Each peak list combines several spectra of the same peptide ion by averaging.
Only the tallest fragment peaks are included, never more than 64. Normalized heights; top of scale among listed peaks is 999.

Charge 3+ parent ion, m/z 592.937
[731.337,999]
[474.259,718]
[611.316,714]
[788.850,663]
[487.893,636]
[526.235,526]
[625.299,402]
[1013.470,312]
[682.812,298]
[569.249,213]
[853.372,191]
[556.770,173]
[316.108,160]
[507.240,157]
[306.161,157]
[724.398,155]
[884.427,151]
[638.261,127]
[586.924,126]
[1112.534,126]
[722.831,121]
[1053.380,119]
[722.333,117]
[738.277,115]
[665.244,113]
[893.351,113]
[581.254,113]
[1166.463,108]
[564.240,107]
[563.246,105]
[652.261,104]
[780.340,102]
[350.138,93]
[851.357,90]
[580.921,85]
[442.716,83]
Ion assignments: 474.259 [y4]; 611.316 [y5 +H]; 306.161 [y5²⁺]; 724.398 [y6 +I]; 884.427 [y7 +C(cam)]; 442.716 [y7²⁺]; 1013.470 [y8 +E]; 507.240 [y8²⁺]; 1112.534 [y9 +V]; 556.770 [y9²⁺]; 625.299 [y10²⁺ +H]; 682.812 [y11²⁺ +D]; 731.337 [y12²⁺ +P]; 487.893 [y12³⁺]; 788.850 [y13²⁺ +D]; 526.235 [y13³⁺]; 853.372 [y14²⁺ +E]; 569.249 [y14³⁺]; 316.108 [b3 +AED]; 665.244 [b6 +PDH]; 893.351 [b8 +VE]; 1053.380 [b9 +C(cam)]; 1166.463 [b10 +I]; 652.261 [b11²⁺ +H]; 722.333 [y12-H2O²⁺]; 722.831 [y12-NH3²⁺]; 780.340 [y13-NH3²⁺]; 586.924 [prec-H2O³⁺]; 350.138 [int. PDH]; 738.277 [int. PDHVEC(cam)]
Match: AEDPDHVEC(cam)IHGIER (0.99)
Modified residues: carbamidomethylation on C9
Elemental formula: C73H113N23O27S
Intensity explained: 93%
Stretches of unproven order: G12-R15

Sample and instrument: In terms of species, the sample is from Zea mays. The fragmentation method was CID.